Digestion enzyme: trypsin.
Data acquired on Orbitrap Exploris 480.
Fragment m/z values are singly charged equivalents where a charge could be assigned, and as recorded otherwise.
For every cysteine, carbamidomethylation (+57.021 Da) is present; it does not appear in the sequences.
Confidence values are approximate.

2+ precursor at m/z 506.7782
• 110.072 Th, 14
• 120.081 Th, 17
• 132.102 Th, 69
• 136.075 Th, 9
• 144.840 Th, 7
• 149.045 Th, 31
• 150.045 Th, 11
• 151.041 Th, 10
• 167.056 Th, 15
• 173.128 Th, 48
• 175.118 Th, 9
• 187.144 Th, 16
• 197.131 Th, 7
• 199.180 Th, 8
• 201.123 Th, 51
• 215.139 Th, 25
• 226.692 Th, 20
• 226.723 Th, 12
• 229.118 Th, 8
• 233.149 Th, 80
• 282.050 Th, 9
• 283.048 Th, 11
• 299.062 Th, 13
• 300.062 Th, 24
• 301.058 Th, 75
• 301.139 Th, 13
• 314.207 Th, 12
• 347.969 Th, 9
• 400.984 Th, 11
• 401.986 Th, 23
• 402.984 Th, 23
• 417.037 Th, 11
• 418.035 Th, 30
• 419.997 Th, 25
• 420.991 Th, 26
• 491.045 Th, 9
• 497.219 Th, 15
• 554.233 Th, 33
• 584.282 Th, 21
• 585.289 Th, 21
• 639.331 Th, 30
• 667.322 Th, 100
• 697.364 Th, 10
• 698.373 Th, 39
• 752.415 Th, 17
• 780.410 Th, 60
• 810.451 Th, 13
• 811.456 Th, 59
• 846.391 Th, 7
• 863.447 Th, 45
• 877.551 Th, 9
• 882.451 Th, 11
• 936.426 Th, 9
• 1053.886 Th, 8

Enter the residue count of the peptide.
9 amino acid residues.

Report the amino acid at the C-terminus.
L/I, leucine or isoleucine.

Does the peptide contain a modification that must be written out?
None to report.

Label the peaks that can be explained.
ion	m/z
y1	132.102
y2	233.149
b2	229.118
b4	497.219
b5	554.233
b6	667.322
b7	780.410
y2-H2O	215.139
b8-H2O	863.447
a2	201.123
a6	639.331
a7	752.415
H immonium	110.072

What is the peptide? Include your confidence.
DLMHGLITL
Est. probability: 99%